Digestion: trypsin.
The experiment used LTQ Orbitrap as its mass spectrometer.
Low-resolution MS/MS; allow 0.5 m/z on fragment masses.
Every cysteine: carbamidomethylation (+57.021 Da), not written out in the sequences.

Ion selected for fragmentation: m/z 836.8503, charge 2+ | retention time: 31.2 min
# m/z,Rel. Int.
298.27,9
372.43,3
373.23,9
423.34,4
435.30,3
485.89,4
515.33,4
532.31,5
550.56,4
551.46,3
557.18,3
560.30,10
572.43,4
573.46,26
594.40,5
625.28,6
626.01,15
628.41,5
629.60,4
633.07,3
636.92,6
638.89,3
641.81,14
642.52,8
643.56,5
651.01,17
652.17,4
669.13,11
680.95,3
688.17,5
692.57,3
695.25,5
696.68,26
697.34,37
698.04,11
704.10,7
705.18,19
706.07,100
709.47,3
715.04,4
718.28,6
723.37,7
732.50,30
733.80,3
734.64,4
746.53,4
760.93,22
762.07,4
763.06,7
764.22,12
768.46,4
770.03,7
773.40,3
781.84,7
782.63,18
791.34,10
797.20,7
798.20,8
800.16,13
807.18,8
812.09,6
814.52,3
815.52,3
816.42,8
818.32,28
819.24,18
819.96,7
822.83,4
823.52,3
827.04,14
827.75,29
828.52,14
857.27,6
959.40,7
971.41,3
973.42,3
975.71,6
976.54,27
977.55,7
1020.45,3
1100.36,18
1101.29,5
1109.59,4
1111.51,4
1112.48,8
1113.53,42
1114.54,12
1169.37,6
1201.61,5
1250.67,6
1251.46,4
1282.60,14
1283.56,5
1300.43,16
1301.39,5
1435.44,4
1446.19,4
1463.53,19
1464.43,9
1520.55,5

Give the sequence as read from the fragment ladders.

For the precursor at m/z 836.8503 in charge state 2+, the neutral mass is 1671.686 Da.

y series, read from the C-terminus, beginning at water plus a proton (19.018):
y 373.23: +354.21 = a stretch of undetermined residues
y 573.46: +200.23 = maybe A + E, or L/I + S, or T + V; order not shown
y 816.42: +242.96 = maybe D + K/Q, or E + N, or G + W, or R + S; order not shown
y 976.54: +160.12 = C(+57.02)
y 1113.53: +136.99 = H
y 1250.67: +137.14 = H
From the end of the y ladder to the whole peptide (MH+): 422.02 = a stretch of undetermined residues

b series, read from the N-terminus, beginning at a proton (1.007):
b 423.34: +422.33 = a stretch of undetermined residues
b 560.30: +136.96 = H
b 697.34: +137.04 = H
b 857.27: +159.93 = C(+57.02)
b 971.41: +114.14 = N
b 1100.36: +128.95 = E
b 1300.43: +200.07 = maybe A + E, or L/I + S, or T + V; order not shown
b 1463.53: +163.10 = Y
b 1520.55: +57.02 = G
Last b ion to MH+ minus water: 134.13 = a stretch of undetermined residues

These steps get as far as [422.33 Da]HHCNE[200.07 Da]YG[134.13 Da], leaving the gaps open.

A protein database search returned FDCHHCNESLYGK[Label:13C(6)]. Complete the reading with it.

- FDC[Carbamidomethyl]: calculated 422.126, observed 422.33
- SL: calculated 200.116, observed 200.07
- K[Label:13C(6)]: calculated 134.115, observed 134.13
Peptide mass: 1671.687 Da (calculated).

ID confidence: secure, 99%
Ions assigned: 706.07 (y11^2), 1113.53 (y9), 697.34 (b5), 732.50 (b11^2), 827.75 (parent-18^2), 976.54 (y8), 573.46 (y5), 760.93 (b12^2), 1463.53 (b11), 1100.36 (b8), 651.01 (b10^2), 1300.43 (b10), 626.01 (y10^2), 1282.60 (b10-18), 1114.54 (y9 iso1), 669.13 (a5), 560.30 (b4), 1464.43 (b11 iso1), 373.23 (y3), 816.42 (y7), 959.40 (y8-17), 977.55 (y8 iso1), 1250.67 (y10), 857.27 (b6), 1169.37 (b9-18), 1520.55 (b12), 1301.39 (b10 iso1), 1101.29 (b8 iso1), 532.31 (a4), 423.34 (b3), 971.41 (b7)